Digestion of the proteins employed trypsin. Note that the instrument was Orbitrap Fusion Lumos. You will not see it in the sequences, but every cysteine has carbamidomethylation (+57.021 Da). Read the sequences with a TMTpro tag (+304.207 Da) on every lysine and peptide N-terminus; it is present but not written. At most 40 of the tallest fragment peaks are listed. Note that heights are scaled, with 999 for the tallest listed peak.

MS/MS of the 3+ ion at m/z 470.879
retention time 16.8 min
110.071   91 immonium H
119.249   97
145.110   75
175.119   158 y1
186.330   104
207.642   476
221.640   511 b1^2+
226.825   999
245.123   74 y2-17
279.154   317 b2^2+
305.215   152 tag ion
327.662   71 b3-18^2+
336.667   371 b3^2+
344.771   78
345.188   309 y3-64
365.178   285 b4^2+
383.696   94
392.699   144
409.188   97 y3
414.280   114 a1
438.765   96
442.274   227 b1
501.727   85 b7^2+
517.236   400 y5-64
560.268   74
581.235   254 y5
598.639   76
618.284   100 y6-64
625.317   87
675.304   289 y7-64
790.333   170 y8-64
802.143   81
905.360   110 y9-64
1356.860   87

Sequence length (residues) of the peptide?
The peptide is 10 residues long.

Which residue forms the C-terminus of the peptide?
The residue is arginine (R).

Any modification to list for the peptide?
Yes (oxidation on M8).

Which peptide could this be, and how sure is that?
HDDGTGDM(ox)SR, probability 0.99